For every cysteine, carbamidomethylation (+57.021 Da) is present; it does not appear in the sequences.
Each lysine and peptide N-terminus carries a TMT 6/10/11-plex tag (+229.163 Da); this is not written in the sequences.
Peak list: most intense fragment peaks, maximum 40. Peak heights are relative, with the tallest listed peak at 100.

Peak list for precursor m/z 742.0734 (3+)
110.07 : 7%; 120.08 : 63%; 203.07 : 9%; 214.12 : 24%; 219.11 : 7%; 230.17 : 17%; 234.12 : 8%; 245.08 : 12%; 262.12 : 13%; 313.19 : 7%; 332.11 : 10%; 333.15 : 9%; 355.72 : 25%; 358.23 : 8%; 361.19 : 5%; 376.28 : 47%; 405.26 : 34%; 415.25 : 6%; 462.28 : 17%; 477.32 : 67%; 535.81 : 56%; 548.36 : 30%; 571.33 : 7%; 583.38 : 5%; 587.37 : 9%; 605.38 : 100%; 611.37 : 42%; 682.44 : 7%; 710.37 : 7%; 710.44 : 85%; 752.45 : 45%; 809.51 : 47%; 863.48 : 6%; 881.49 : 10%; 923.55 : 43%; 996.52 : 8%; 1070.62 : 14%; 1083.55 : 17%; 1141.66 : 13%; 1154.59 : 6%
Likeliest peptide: QGPVVVNFASDEFGATK
ID confidence: secure, 99%
Mods: only the fixed ones; Formula: C95[13C]8H160N22[15N]2O30; Calculated monoisotopic mass: 2223.1941 Da; Precursor error: +1.9 ppm; Share of listed intensity explained: 84%; Backbone bonds with an ion: 15 of 16; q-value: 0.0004; Protein: ABC transporter substrate-binding protein (DQK91_13695, A0A6P1ZF97); Protein positions: 149-165; Protein's organism: Oceanidesulfovibrio marinus; Peptide ends: one end was not made by the enzyme; Stretches of unproven order: P3-V4
Matched peaks:
ion	m/z
y1	376.28
y2	477.32
y3	548.36
y4	605.38
y5	752.45
y6	881.49
y7	996.52
y8	1083.55
y9	1154.59
b1	358.23
b2	415.25
b4	611.37
b5	710.44
b6	809.51
b7	923.55
b8	1070.62
b9	1141.66
y4-H2O	587.37
y6-H2O	863.48
a4	583.38
a5	682.44
SD internal	203.07
VN internal	214.12
FA internal	219.11
NF-CO internal	234.12
DE internal	245.08
NF internal	262.12
VVN internal	313.19
SDE internal	332.11
NFA internal	333.15
VNF internal	361.19
imm. F	120.08
tag ion	230.17

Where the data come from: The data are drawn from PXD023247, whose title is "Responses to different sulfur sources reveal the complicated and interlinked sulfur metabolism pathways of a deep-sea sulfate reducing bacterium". Organism(s): Oceanidesulfovibrio marinus. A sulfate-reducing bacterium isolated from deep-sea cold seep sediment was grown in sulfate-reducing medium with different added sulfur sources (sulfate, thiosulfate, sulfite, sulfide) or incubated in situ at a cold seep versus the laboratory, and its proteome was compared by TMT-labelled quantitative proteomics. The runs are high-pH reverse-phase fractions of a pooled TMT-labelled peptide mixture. Conditions of this sample: run type: fraction series; strain: CS1; material: cells. Proteins were digested with trypsin. For these measurements the instrument was Q Exactive Plus and fragmentation was done by HCD.